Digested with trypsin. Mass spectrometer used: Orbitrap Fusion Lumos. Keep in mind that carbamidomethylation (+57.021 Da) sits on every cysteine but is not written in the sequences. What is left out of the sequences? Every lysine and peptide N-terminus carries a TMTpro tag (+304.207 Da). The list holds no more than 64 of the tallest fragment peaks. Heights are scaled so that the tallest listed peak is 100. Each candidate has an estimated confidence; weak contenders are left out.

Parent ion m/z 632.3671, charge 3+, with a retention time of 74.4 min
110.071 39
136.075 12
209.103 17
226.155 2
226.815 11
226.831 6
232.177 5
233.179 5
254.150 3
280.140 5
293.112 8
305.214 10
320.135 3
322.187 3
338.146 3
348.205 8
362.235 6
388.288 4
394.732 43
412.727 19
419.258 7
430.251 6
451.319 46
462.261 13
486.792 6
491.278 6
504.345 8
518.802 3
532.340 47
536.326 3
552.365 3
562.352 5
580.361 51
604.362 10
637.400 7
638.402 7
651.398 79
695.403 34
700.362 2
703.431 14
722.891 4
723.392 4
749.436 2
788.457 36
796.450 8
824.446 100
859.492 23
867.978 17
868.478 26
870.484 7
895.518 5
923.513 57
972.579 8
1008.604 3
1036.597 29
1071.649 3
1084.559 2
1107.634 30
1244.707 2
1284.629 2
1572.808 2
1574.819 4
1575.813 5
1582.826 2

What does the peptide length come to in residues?
12 residues long.

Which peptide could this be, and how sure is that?
GGIYEVLAHAEK, 0.99

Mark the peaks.
110.071 (imm H); 136.075 (imm Y); 209.103 (internal AH); 280.140 (internal AHA); 293.112 (internal YE); 305.214 (tag ion); 320.135 (internal HAE-H2O); 322.187 (internal LAH); 338.146 (internal HAE); 362.235 (b1); 394.732 (y4^2); 419.258 (b2); 430.251 (y5^2); 451.319 (y1); 486.792 (y6^2); 504.345 (a3); 532.340 (b3); 536.326 (y7^2); 562.352 (y2-H2O); 580.361 (y2); 651.398 (y3); 695.403 (b4); 722.891 (b11^2); 723.392 (b11^2 13C); 788.457 (y4); 796.450 (a5); 824.446 (b5); 859.492 (y5); 895.518 (a6); 923.513 (b6); 972.579 (y6); 1008.604 (a7); 1036.597 (b7); 1071.649 (y7); 1107.634 (b8)